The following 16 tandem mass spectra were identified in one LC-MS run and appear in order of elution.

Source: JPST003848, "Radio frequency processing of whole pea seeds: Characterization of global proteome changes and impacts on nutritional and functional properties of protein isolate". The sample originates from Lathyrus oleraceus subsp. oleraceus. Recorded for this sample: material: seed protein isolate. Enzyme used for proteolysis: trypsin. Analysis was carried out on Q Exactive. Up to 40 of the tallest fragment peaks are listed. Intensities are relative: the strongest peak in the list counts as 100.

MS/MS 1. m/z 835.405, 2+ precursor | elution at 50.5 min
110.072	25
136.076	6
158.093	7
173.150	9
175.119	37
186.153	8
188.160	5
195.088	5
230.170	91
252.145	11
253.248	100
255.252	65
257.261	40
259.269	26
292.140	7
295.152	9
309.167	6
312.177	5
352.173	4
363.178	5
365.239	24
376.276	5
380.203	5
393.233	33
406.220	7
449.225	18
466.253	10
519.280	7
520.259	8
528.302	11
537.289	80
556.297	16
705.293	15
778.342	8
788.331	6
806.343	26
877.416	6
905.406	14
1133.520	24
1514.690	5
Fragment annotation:
175.119 y1+
312.177 y2+
466.253 y4+
537.289 y5+
393.233 b1+
556.297 b2+
705.293 b3+
806.343 b4+
905.406 b5+
1133.520 b7+
158.093 y1-NH3+
295.152 y2-NH3+
352.173 y3-NH3+
449.225 y4-NH3+
520.259 y5-NH3+
788.331 b4-H2O+
365.239 a1+
528.302 a2+
778.342 a4+
877.416 a5+
195.088 int. GH
292.140 int. PGH
363.178 int. APGH
110.072 imm H
136.076 imm Y
230.170 cleaved tag
Likeliest peptide: [+229.1629]-YYC[+45.9877]TVIDAPGHR (0.90)

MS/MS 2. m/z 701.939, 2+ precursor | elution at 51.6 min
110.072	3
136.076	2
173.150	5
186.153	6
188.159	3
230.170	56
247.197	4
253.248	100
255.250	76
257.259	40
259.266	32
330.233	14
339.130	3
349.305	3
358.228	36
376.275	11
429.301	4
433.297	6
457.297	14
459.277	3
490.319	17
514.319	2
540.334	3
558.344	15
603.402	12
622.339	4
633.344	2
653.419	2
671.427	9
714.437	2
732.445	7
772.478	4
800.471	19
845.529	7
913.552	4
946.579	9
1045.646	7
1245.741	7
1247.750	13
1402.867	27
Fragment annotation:
376.275 y1+
433.297 y2+
490.319 y3+
603.402 y4+
732.445 y5+
845.529 y6+
946.579 y7+
1045.646 y8+
358.228 b1+
457.297 b2+
558.344 b3+
671.427 b4+
800.471 b5+
913.552 b6+
714.437 y5-H2O+
514.319 y8-H2O++
540.334 b3-H2O+
653.419 b4-H2O+
330.233 a1+
429.301 a2+
772.478 a5+
1402.867 prec+
230.170 cleaved tag
Likeliest peptide: (+229.16)-QVTLELGGK(+229.16) (0.99)
Explained intensity: 49%

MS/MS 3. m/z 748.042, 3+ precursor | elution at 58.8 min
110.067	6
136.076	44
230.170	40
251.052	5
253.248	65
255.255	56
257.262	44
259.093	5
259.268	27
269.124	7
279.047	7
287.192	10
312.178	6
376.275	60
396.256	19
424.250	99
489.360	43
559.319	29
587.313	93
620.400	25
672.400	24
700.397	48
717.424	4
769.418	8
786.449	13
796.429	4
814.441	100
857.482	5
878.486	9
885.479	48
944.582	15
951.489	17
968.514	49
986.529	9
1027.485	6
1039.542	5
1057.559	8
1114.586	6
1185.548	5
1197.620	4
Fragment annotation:
376.275 y1+
489.360 y2+
620.400 y3+
878.486 y5+
1027.485 y6+
1185.548 y8+
287.192 b1+
424.250 b2+
587.313 b3+
700.397 b4+
814.441 b5+
885.479 b6+
986.529 b7+
1057.559 b8+
1114.586 b9+
796.429 b5-H2O+
968.514 b7-H2O+
1197.620 b10-H2O+
396.256 a2+
559.319 a3+
672.400 a4+
786.449 a5+
857.482 a6+
251.052 int. TC[+45.9877]
259.093 int. EE
279.047 int. C[+45.9877]E
136.076 imm Y
230.170 cleaved tag
Likeliest peptide: [+229.1629]-GHYLNATAGTC[+45.9877]EEMLK[+229.1629] (0.90)

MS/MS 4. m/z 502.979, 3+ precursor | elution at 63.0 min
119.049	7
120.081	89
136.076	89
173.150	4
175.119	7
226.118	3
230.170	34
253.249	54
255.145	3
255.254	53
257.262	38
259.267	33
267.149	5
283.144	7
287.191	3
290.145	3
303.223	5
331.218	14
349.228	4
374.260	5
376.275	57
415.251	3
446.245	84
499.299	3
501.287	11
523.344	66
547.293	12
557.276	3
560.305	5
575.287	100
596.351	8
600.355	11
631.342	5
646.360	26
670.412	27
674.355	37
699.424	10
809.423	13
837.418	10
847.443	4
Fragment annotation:
175.119 y1+
499.299 y5+
596.351 y6+
287.191 b1+
501.287 b3+
600.355 b4+
699.424 b5+
255.145 y2-NH3+
230.170 cleaved tag
Likeliest peptide: (+229.16)-GVDVVVIPAGVPR (0.90)
Explained intensity: 9%

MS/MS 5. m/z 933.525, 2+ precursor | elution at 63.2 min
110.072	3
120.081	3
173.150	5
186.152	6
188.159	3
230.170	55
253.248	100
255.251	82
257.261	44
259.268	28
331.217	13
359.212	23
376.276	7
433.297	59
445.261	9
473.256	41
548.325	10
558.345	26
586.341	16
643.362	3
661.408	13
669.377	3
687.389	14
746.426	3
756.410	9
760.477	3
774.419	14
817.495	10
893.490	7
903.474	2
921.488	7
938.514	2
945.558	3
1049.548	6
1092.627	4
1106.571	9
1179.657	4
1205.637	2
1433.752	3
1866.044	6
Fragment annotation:
376.276 y1+
433.297 y2+
548.325 y3+
661.408 y4+
760.477 y5+
817.495 y6+
945.558 y7+
1092.627 y8+
1179.657 y9+
359.212 b1+
473.256 b2+
586.341 b3+
687.389 b4+
774.419 b5+
921.488 b6+
1049.548 b7+
1106.571 b8+
1205.637 b9+
1433.752 b11+
669.377 b4-H2O+
756.410 b5-H2O+
903.474 b6-H2O+
331.217 a1+
445.261 a2+
558.345 a3+
746.426 a5+
893.490 a6+
1866.044 prec+
120.081 imm F
230.170 cleaved tag
Likeliest peptide: (+229.16)-ENITSFQGVLDGK(+229.16) (0.99)
Explained intensity: 58%

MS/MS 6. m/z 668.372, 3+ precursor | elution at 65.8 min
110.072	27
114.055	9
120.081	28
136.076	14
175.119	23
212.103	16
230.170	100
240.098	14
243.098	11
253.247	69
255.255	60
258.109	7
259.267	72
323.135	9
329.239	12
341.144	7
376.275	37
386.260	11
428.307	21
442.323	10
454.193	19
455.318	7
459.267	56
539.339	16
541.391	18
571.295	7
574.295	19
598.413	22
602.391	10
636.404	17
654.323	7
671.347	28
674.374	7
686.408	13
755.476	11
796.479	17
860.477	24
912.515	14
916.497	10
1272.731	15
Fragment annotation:
376.275 y1+
539.339 y2+
686.408 y3+
329.239 b1+
428.307 b2+
541.391 b3+
598.413 b4+
860.477 b6+
796.479 b6-CH4SO+
120.081 imm F
136.076 imm Y
230.170 cleaved tag
Likeliest peptide: (+229.16)-VVIGM(+15.99)DVAASEFYK(+229.16) (0.99)
Explained intensity: 36%
Protein's organism: Pisum sativum

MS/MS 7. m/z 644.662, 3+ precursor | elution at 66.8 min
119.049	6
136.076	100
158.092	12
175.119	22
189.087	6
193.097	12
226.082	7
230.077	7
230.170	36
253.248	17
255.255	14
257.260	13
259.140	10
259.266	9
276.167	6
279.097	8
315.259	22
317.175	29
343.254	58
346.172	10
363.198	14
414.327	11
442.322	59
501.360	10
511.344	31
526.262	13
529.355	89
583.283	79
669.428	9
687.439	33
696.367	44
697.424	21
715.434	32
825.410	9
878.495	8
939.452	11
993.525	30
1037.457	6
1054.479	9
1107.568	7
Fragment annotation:
175.119 y1+
276.167 y2+
363.198 y3+
526.262 y4+
583.283 y5+
696.367 y6+
825.410 y7+
939.452 y8+
1054.479 y9+
343.254 b1+
442.322 b2+
529.355 b3+
715.434 b4+
878.495 b5+
993.525 b6+
1107.568 b7+
158.092 y1-NH3+
259.140 y2-NH3+
346.172 y3-NH3+
1037.457 y9-NH3+
511.344 b3-H2O+
697.424 b4-H2O+
315.259 a1+
414.327 a2+
501.360 a3+
687.439 a4+
189.087 int. ST
230.077 int. DN
279.097 int. YD
136.076 imm Y
230.170 cleaved tag
Likeliest peptide: (+229.16)-LVSWYDNELGYSTR (0.99)
Explained intensity: 88%

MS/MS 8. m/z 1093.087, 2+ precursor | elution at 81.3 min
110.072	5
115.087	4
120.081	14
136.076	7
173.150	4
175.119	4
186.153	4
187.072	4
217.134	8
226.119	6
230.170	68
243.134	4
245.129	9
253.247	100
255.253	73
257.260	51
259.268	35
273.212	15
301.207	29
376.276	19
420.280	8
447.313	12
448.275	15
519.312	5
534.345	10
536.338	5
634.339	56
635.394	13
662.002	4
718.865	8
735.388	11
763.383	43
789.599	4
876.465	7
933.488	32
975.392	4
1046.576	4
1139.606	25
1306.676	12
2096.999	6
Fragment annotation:
376.276 y1+
447.313 y2+
534.345 y3+
635.394 y4+
1139.606 y8+
301.207 b1+
448.275 b2+
519.312 b3+
634.339 b4+
763.383 b5+
876.465 b6+
933.488 b7+
1046.576 b8+
273.212 a1+
420.280 a2+
735.388 a5+
187.072 int. AD
217.134 int. PF-CO
243.134 int. EI
245.129 int. PF
120.081 imm F
230.170 cleaved tag
Likeliest peptide: (+229.16)-AFADEIGIPFMETSAK(+229.16) (0.99)
Explained intensity: 55%

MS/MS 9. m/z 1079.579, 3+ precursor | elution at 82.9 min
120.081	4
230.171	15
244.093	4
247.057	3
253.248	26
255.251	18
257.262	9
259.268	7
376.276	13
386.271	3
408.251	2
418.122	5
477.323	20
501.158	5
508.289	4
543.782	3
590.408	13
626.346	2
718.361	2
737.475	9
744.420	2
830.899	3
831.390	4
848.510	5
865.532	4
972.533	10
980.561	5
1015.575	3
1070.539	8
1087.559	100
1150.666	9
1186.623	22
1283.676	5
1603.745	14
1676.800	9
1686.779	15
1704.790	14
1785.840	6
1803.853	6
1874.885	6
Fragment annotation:
376.276 y1+
477.323 y2+
590.408 y3+
737.475 y4+
865.532 y5+
980.561 y6+
1150.666 y8+
386.271 b1+
744.420 b4+
972.533 b6+
1087.559 b7+
1186.623 b8+
1283.676 b9+
1603.745 b12+
1704.790 b13+
1803.853 b14+
1874.885 b15+
848.510 y5-NH3+
626.346 b3-NH3+
1070.539 b7-NH3+
1686.779 b13-H2O+
1785.840 b14-H2O+
1676.800 a13+
244.093 int. DQ
247.057 int. PC[+45.9877]
418.122 int. PC[+45.9877]GN
120.081 imm F
230.171 cleaved tag
Likeliest peptide: [+229.1629]-RQETVEDVPC[+45.9877]GNTVALVGLDQFITK[+229.1629] (0.90)

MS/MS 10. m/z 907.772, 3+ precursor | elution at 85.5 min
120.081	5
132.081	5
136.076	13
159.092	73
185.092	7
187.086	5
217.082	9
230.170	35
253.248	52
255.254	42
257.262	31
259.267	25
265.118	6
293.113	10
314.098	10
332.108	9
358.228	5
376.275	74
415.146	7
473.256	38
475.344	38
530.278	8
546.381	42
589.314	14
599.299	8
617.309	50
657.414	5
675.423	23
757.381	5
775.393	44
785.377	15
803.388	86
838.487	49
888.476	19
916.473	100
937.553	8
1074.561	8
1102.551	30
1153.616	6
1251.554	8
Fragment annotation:
376.275 y1+
475.344 y2+
546.381 y3+
675.423 y4+
838.487 y5+
937.553 y6+
358.228 b2+
473.256 b3+
530.278 b4+
617.309 b5+
803.388 b6+
916.473 b7+
1102.551 b8+
1251.554 b9+
657.414 y4-H2O+
599.299 b5-H2O+
785.377 b6-H2O+
589.314 a5+
775.393 a6+
888.476 a7+
1074.561 a8+
217.082 int. TD
265.118 int. YE-CO
293.113 int. YE
314.098 int. TDD-H2O
332.108 int. TDD
136.076 imm Y
159.092 imm W
230.170 cleaved tag
Likeliest peptide: [+229.1629]-GADGSWLWC[+45.9877]TTDDTVYEAVK[+229.1629] (0.90)
Protein's organism: Pisum sativum

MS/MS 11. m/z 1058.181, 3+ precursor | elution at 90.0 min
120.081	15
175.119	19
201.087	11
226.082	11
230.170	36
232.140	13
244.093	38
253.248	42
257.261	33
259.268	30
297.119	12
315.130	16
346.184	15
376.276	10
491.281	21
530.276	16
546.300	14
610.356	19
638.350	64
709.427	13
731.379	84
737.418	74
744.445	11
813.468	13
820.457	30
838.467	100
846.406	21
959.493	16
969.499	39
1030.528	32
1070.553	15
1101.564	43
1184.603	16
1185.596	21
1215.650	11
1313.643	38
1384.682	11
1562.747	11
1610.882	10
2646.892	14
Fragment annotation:
175.119 y1+
232.140 y2+
346.184 y3+
546.300 y5+
731.379 y7+
846.406 y8+
959.493 y9+
1030.528 y10+
1101.564 y11+
491.281 b3+
638.350 b4+
737.418 b5+
838.467 b6+
969.499 b7+
1070.553 b8+
1184.603 b9+
1313.643 b10+
1384.682 b11+
820.457 b6-H2O+
610.356 a4+
709.427 a5+
201.087 int. EA
226.082 int. NE-H2O
244.093 int. NE
297.119 int. NEA-H2O
315.130 int. NEA
120.081 imm F
230.170 cleaved tag
1185.596 b9+ isotope
Likeliest peptide: (+229.16)-GFGFVTMTNEAEMNEAIAALDGQSLNGR (0.99)
Explained intensity: 81%
Protein's organism: Pisum sativum

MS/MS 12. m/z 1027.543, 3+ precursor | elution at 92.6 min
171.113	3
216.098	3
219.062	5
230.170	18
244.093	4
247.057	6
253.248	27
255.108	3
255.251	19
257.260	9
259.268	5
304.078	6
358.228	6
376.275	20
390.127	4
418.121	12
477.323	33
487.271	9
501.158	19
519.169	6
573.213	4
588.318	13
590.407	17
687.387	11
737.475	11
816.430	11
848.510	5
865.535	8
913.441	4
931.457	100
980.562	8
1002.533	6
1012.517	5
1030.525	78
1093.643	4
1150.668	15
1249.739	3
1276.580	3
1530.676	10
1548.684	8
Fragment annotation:
376.275 y1+
477.323 y2+
590.407 y3+
737.475 y4+
865.535 y5+
980.562 y6+
1093.643 y7+
1150.668 y8+
1249.739 y9+
358.228 b1+
487.271 b2+
588.318 b3+
687.387 b4+
816.430 b5+
931.457 b6+
1030.525 b7+
1276.580 b9+
1548.684 b12+
848.510 y5-NH3+
913.441 b6-H2O+
1012.517 b7-H2O+
1530.676 b12-H2O+
1002.533 a7+
171.113 int. VA
216.098 int. NT
219.062 int. PC[+45.9877]-CO
244.093 int. DQ
247.057 int. PC[+45.9877]
304.078 int. PC[+45.9877]G
418.121 int. PC[+45.9877]GN
519.169 int. PC[+45.9877]GNT
230.170 cleaved tag
Likeliest peptide: [+229.1629]-QETVEDVPC[+45.9877]GNTVALVGLDQFITK[+229.1629] (0.90)

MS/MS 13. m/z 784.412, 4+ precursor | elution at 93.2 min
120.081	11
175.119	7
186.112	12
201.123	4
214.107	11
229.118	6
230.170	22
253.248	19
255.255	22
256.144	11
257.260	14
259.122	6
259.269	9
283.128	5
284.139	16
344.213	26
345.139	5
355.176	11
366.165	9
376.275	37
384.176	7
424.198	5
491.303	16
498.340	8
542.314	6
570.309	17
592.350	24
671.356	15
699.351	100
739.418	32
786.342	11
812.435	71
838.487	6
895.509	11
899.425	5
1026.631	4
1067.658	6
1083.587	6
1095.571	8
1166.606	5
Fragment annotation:
376.275 y1+
491.303 y2+
592.350 y3+
739.418 y4+
838.487 y5+
895.509 y6+
1083.587 y8+
344.213 b1+
570.309 b3+
699.351 b4+
812.435 b5+
1095.571 b7+
1166.606 b8+
542.314 a3+
671.356 a4+
201.123 int. DI-CO
229.118 int. DI
256.144 int. PW-CO
284.139 int. PW
345.139 int. TGAD
355.176 int. PWA
120.081 imm F
230.170 cleaved tag
Likeliest peptide: (+229.16)-NPEEIPWASTGADIIVESTGVFTDK(+229.16) (0.99)
Explained intensity: 75%

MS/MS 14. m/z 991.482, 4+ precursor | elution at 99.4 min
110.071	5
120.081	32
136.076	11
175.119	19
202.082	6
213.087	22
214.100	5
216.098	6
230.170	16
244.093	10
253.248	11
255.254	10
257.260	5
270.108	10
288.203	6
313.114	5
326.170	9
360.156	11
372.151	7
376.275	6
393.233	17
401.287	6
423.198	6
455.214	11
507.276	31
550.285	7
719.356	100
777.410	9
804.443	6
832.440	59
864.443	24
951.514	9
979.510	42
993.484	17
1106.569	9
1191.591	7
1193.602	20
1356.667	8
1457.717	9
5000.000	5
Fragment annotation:
175.119 y1+
288.203 y2+
401.287 y3+
550.285 y4+
777.410 y6+
864.443 y7+
993.484 y8+
1106.569 y9+
1193.602 y10+
1356.667 y11+
1457.717 y12+
393.233 b1+
507.276 b2+
719.356 b4+
832.440 b5+
979.510 b6+
1191.591 b8+
804.443 a5+
951.514 a6+
202.082 int. NS
213.087 int. PD
216.098 int. SQ
244.093 int. EN
326.170 int. PDI
360.156 int. FPD
372.151 int. NEQ
455.214 int. PDLE
120.081 imm F
136.076 imm Y
230.170 cleaved tag
Likeliest peptide: [+229.1629]-YNPDIFPDLENSVNEQVSSQTYSLESNLC[+45.9877]LLR (0.90)
Protein's organism: Pisum sativum

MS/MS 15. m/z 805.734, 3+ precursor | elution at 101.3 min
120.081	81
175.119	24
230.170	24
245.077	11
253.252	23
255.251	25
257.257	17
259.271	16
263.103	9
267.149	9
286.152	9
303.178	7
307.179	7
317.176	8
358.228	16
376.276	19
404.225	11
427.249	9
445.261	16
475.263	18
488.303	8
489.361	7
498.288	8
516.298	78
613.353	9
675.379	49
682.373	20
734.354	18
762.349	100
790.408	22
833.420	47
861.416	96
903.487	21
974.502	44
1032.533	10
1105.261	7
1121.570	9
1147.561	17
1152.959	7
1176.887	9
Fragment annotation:
175.119 y1+
303.178 y2+
404.225 y3+
475.263 y4+
675.379 y6+
790.408 y7+
903.487 y8+
1032.533 y9+
1147.561 y10+
358.228 b1+
445.261 b2+
516.298 b3+
613.353 b4+
762.349 b5+
861.416 b6+
974.502 b7+
1121.570 b8+
286.152 y2-NH3+
427.249 b2-H2O+
498.288 b3-H2O+
488.303 a3+
734.354 a5+
833.420 a6+
245.077 int. DE
263.103 int. FD
120.081 imm F
230.170 cleaved tag
Likeliest peptide: [+229.1629]-QSAPC[+45.9877]VLFFDELDSIATQR (0.90)
Protein's organism: Pisum sativum

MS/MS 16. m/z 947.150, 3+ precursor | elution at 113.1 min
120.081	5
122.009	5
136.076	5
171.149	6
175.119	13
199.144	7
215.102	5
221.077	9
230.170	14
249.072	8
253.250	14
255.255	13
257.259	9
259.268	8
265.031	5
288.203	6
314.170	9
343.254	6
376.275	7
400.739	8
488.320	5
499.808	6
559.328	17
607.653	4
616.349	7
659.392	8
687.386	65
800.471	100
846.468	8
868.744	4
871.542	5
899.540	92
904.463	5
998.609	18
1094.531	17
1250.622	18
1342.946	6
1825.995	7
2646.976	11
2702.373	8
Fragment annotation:
175.119 y1+
288.203 y2+
488.320 y4+
846.468 y7+
1094.531 y9+
1250.622 y11+
343.254 b1+
559.328 b3+
616.349 b4+
687.386 b5+
800.471 b6+
899.540 b7+
998.609 b8+
659.392 a5+
871.542 a7+
171.149 int. VV-CO
199.144 int. VV
215.102 int. VD
221.077 int. C[+45.9877]V-CO
249.072 int. C[+45.9877]V
265.031 int. DC[+45.9877]
314.170 int. VVD
230.170 cleaved tag
Likeliest peptide: [+229.1629]-ITDGALVVVDC[+45.9877]VEGVC[+45.9877]VQTETVLR (0.90)